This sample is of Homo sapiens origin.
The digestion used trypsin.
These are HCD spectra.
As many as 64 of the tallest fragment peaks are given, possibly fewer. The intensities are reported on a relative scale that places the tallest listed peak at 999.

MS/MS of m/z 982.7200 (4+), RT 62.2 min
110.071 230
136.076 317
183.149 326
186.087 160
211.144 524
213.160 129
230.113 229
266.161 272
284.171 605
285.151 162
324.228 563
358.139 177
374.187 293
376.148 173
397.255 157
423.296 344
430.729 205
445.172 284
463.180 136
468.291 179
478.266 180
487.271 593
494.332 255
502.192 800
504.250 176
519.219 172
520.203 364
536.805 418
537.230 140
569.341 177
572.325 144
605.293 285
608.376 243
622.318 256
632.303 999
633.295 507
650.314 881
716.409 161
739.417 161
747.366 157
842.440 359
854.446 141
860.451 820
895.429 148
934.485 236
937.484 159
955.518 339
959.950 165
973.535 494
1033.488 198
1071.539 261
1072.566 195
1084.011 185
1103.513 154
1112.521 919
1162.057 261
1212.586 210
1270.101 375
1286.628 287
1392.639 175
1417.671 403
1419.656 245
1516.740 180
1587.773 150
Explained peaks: y2 = 284.17 | y3 = 397.26 | y4 = 468.29 | y5 = 569.34 | y6 = 716.41 | y8 = 934.49 | y9 = 1071.54 | y11 = 1286.63 | y12 = 1417.67 | y13 = 1516.74 | y14 = 1587.77 | y16 2+ = 895.43 | y17 2+ = 959.95 | y18 2+ = 1033.49 | y19 2+ = 1084.01 | y20 2+ = 1112.52 | y21 2+ = 1162.06 | y22 2+ = 1212.59 | y23 2+ = 1270.10 | b2 = 230.11 | b5 = 537.23 | b6 = 650.31 | b7 = 747.37 | b8 = 860.45 | b9 = 973.54 | y2-H2O = 266.16 | y20-H2O 2+ = 1103.51 | b3-NH3 = 376.15 | b4-NH3 = 463.18 | b5-H2O = 519.22 | b5-NH3 = 520.20 | b6-H2O = 632.30 | b8-H2O = 842.44 | b9-H2O = 955.52 | a6 = 622.32 | int(IP-CO) = 183.15 | int(IP) = 211.14 | int(IV) = 213.16 | int(IPI) = 324.23 | int(PIIV) = 423.30 | int(PIIVA) = 494.33 | immonium H = 110.07 | immonium Y = 136.08
Candidate peptides: {"QTYSGIPIIVAN(+0.98)MDTVGTFEMAAVMSQHSMFTAIHK": "possible", "QTYSGIPIIVANMDTVGTFEMAAVMSQHSMFTAIHK at M+1": "possible"}
Source protein: GMP reductase 1 (GMPR, P36959)
Taxon: Homo sapiens